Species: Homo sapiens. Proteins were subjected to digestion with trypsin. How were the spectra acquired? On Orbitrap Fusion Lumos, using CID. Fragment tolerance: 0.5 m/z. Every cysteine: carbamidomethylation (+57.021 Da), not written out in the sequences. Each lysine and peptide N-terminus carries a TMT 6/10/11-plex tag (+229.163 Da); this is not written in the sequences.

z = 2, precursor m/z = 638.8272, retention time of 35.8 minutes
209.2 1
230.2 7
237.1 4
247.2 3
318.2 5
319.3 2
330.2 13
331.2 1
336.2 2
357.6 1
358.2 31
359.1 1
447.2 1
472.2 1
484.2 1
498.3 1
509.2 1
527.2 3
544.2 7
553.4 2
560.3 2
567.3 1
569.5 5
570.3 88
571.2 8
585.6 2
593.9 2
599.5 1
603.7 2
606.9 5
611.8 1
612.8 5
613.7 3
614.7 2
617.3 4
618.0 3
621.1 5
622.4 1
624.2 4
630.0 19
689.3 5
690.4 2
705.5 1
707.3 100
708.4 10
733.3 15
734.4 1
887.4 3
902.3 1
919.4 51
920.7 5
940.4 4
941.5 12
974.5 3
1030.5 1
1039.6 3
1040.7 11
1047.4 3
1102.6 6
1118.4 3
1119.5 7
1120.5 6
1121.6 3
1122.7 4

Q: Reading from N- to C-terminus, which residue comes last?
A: Arginine, i.e. R.

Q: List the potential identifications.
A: QPDYPGSQR
P(correct): 99%

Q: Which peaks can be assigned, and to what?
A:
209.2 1 none
230.2 7 none
237.1 4 none
247.2 3 none
318.2 5 none
319.3 2 none
330.2 13 a_1
331.2 1 none
336.2 2 none
357.6 1 none
358.2 31 b_1
359.1 1 b_1 M+1
447.2 1 none
472.2 1 none
484.2 1 none
498.3 1 none
509.2 1 none
527.2 3 y_5-NH3
544.2 7 y_5
553.4 2 none
560.3 2 none
567.3 1 none
569.5 5 none
570.3 88 b_3
571.2 8 b_3 M+1
585.6 2 none
593.9 2 none
599.5 1 none
603.7 2 none
606.9 5 none
611.8 1 none
612.8 5 none
613.7 3 none
614.7 2 none
617.3 4 none
618.0 3 none
621.1 5 none
622.4 1 none
624.2 4 none
630.0 19 parent-H2O(2+)
689.3 5 y_6-H2O
690.4 2 y_6-H2O M+1
705.5 1 none
707.3 100 y_6
708.4 10 y_6 M+1
733.3 15 b_4
734.4 1 b_4 M+1
887.4 3 b_6
902.3 1 none
919.4 51 y_8
920.7 5 none
940.4 4 none
941.5 12 none
974.5 3 b_7
1030.5 1 none
1039.6 3 none
1040.7 11 none
1047.4 3 none
1102.6 6 b_8
1118.4 3 none
1119.5 7 none
1120.5 6 none
1121.6 3 none
1122.7 4 none

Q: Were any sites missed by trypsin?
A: None.